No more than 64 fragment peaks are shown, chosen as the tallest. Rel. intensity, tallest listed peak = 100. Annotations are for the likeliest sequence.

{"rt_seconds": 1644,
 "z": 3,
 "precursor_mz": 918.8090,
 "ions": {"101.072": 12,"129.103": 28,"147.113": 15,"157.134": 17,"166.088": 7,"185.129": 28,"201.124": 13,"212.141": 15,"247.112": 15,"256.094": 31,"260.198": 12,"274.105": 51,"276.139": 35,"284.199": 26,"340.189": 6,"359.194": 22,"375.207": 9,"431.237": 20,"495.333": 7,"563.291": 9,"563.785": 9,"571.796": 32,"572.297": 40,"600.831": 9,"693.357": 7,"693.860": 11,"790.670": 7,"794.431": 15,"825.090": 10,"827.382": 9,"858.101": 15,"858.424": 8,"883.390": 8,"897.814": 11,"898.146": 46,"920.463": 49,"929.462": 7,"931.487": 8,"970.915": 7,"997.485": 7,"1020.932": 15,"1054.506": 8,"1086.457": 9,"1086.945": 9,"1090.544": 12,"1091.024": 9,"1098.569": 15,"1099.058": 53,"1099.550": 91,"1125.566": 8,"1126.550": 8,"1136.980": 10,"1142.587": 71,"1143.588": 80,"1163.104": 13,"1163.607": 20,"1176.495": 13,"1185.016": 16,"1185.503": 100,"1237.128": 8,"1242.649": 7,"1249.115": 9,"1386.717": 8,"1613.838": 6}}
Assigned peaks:
147.113 y1+ +K
260.198 y2+ +L
794.431 y7+
931.487 y8+ +H
1142.587 y10+ +PN
571.796 y10++
185.129 b2+ +AL
284.199 b3+ +V
431.237 b4+ +M[+15.9949]
693.357 b13++
129.103 y1-H2O+
1125.566 y10-NH3+
495.333 b5-CH4SO+
157.134 a2+
340.189 int PLE
375.207 int VM[+15.9949]K
101.072 imm. Q
572.297 y10++ iso1
693.860 b13++ iso1
1143.588 y10+ iso1
First choice: ALVM[+15.9949]KPLETEAADQVPNHGFAMQLK - probable
Molecular formula: C121H196N32O37S2
Share of listed intensity explained: 35%
Bonds covered: 9 of 24
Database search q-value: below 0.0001
Observed mass: 2753.405 Da
Order not fixed by the main ion series: A1-L2, K5-D13, Q14-V15, P16-N17, G19-Q23

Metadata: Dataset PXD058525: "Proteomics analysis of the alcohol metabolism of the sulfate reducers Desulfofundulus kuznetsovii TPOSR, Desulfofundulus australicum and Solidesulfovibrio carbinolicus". Conditions of this sample: material: cells; genotype: wild type; treatment: electron donor: methanol; dose: 20 mM; medium: sulfate basal medium with cobalt and vitamin B12; time: mid-exponential phase. Proteolysis was carried out with trypsin. Setup: Orbitrap Exploris 480, HCD.